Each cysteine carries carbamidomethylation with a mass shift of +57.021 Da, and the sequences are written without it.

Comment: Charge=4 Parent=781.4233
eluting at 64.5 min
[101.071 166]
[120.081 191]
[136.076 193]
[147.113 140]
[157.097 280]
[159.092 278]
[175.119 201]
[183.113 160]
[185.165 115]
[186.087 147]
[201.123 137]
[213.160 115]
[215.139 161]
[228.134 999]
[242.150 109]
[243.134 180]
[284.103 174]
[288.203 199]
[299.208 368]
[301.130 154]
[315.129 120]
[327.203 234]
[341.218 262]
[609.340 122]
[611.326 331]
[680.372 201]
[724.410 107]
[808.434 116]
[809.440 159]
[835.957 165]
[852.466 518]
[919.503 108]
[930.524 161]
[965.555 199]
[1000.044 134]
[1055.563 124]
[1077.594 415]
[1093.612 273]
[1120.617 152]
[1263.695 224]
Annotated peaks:
228.134 → b3
852.466 → y8
299.208 → a4
611.326 → y5
157.097 → b2
1093.612 → y11
341.218 → internal-GAVL
327.203 → b4
175.119 → y1
965.555 → y9
288.203 → y2
243.134 → internal-LE
101.071 → Q immonium
835.957 → y16++
215.139 → internal-TL
1120.617 → y21++
186.087 → internal-GQ
1000.044 → y19++
1055.563 → y20-NH3++
315.129 → internal-EGQ
213.160 → internal-VL
185.165 → internal-VL-CO
242.150 → internal-QL
724.410 → y6
Candidate sequences:
1. VGAVLEEGQLQNTLHAQLQGALAGLGHEIR, probability 0.90
Molecular formula: C135H224N42O43
Monoisotopic mass: 3121.6632 Da
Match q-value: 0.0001
From protein: Protein unc-13 homolog D (Unc13d, B2RUP2)
Residues: 727-756
Species: Mus musculus
Residues the ladder does not order: V1-G2, L5-Q9, L10-Q11, N12-L14, H15-Q19, G20-A21, A23-G24, G26-E28

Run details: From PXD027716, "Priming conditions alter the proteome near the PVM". Biological source: Mus musculus. Recorded for this sample: strain: T. gondii ME49 expressing GFP and luciferase; material: bone marrow-derived dendritic cells; treatment: Toxoplasma gondii infection; time: 2 h post-infection. Digestion of the proteins employed trypsin. Instrument: Q Exactive HF; fragmentation: HCD.